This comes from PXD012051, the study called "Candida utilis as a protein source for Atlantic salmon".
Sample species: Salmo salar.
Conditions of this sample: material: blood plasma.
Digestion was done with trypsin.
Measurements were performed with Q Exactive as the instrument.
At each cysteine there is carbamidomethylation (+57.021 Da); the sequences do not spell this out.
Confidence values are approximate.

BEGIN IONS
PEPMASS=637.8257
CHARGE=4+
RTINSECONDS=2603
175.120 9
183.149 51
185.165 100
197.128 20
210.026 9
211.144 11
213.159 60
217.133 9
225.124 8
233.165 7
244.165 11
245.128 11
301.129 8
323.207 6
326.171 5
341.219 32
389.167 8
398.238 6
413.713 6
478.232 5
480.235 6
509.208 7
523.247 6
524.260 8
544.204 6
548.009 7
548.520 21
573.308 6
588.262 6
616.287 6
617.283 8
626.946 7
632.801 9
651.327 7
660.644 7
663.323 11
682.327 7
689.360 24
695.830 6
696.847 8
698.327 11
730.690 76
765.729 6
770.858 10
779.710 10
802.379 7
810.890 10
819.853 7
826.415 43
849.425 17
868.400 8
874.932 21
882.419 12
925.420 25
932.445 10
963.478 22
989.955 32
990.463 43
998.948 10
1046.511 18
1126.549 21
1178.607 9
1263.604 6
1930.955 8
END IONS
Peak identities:
  244.165 y2
  341.219 y3
  398.238 y4
  689.360 y7
  826.415 y8
  413.713 y8++
  963.478 y9
  1126.549 y10
  1263.604 y11
  810.890 y14++
  874.932 y15++
  932.445 y16++
  989.955 y17++
  1046.511 y18++
  213.159 b2
  323.207 y3-H2O
  802.379 y14-NH3++
  185.165 a2
  183.149 int(PI-CO)
  211.144 int(PI)
  217.133 int(FP-CO)
  245.128 int(FP)
  301.129 int(HY)
  326.171 int(PID)
  990.463 y17++ isotope
Proposed peptide: VLFPIDDKNDKHYHHSFGGPPK
Estimated probability: 0.99
Modified residues: none
Theoretical neutral mass: 2547.2659 Da
Precursor error: +3.1 ppm
Intensity explained: 58%
Bonds covered: 14 of 21
Source protein: Alpha-2-antiplasmin isoform X1 (LOC106581172, A0ABM3DLQ9)
Protein positions: 476-497
Observed mass: 2547.274 Da
Stretches of unproven order: V1-L2, F3-P4, N9-K11, S16-G18, P21-K22